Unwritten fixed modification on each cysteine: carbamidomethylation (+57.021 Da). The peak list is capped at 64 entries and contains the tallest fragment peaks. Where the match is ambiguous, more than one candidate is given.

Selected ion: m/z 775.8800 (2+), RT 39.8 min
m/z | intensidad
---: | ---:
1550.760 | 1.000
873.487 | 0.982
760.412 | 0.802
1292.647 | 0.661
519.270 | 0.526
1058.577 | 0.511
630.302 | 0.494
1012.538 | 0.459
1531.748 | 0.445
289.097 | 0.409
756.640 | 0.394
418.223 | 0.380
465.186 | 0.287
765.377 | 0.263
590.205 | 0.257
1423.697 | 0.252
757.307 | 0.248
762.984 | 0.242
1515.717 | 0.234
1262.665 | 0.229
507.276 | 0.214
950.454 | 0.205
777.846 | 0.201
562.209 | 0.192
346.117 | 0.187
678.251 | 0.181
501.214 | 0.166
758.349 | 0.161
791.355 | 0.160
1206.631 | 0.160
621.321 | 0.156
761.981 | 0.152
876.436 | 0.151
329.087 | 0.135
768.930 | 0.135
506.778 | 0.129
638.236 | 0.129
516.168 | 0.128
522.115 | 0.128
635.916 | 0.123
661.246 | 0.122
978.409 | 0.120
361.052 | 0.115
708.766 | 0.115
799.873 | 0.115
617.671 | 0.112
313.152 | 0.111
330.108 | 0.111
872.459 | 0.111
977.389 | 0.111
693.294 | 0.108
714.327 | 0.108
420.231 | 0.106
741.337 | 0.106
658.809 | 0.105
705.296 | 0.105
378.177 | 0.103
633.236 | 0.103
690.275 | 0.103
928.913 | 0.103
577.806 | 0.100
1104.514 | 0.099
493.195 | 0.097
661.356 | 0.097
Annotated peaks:
y3 418.223
y4 519.270
y6 760.412
y7 873.487
y9 1058.577
y11 1262.665
b2 289.097
b3 346.117
b4 493.195
b7 791.355
y5-NH3 630.302
b3-NH3 329.087
b5-NH3 590.205
b6-NH3 661.246
precursor 1550.760
Best match: CQGFNALIQTGWR [almost certain]
Elemental formula: C68H103N21O19S; Mass error: -0.3 ppm; Explained intensity: 42%; Cleavages seen: 7 of 12; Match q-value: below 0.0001; Protein: DUF1353 domain-containing protein (CCNA_00218, A0A0H3C324); Species: Caulobacter vibrioides; Neutral mass: 1549.745 Da; Stretches of unproven order: C1-Q2, N5-A6, I8-Q9, G11-R13

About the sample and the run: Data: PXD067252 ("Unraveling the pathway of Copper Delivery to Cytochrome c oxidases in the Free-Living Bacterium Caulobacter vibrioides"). The specimen is from Caulobacter vibrioides NA1000. Sample details: strain: NA1000; material: whole cells. Proteolytic enzyme: trypsin. Source instrument: timsTOF Pro.